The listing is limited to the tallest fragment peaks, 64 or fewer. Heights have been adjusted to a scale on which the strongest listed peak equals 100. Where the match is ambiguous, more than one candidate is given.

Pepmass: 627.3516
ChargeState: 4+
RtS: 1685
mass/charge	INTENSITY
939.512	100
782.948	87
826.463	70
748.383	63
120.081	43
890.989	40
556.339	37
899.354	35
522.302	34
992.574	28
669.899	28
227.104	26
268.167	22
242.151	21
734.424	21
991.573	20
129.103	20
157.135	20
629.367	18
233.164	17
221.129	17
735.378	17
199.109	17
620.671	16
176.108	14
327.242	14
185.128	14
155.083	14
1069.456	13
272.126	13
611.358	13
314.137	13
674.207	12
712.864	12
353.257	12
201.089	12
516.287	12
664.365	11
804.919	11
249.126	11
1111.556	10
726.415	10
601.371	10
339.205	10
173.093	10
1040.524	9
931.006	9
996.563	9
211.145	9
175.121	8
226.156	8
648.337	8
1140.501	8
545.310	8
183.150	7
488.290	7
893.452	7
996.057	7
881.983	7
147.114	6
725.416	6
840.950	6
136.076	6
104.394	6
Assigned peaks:
120.081 → immonium F
155.083 → GP internal
175.121 → y1
183.150 → PL-CO internal
199.109 → PE-CO internal
211.145 → PL internal
221.129 → a2
227.104 → PE internal
249.126 → b2
268.167 → GPL internal
314.137 → PES internal
488.290 → a5
516.287 → b5
522.302 → y13³⁺
556.339 → y9²⁺
601.371 → a6
611.358 → b6-H2O
629.367 → b6
664.365 → y17³⁺
669.899 → y11²⁺
725.416 → y12-H2O²⁺
726.415 → b7
734.424 → y12²⁺
782.948 → y13²⁺
826.463 → y14²⁺
881.983 → y15-H2O²⁺
890.989 → y15²⁺
931.006 → y16-NH3²⁺
939.512 → y16²⁺
996.057 → y17²⁺
996.563 → y17²⁺+i
Candidate: FTGPLLPESPENLPAREELKLR
Chance of being right: 0.90
PTMs: none
Molecular formula: C113H184N30O34
Error: +7.2 ppm
Cleavages seen: 10 of 21
Organism: Acididesulfobacillus acetoxydans
Measured neutral mass: 2505.377 Da
Residues the ladder does not order: F1-T2, G3-L5, N12-L13, P14-L21

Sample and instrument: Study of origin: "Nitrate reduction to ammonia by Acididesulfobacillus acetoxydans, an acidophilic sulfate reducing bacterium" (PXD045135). Biological source: Acididesulfobacillus acetoxydans. Recorded for this sample: strain: DSM 29876; material: cells; medium: anoxic basal medium with glycerol and yeast extract; time: mid-exponential phase; treatment: sulfate as electron acceptor (20 mM sulfate). The digest was prepared with trypsin. These are HCD spectra acquired on Orbitrap Exploris 480.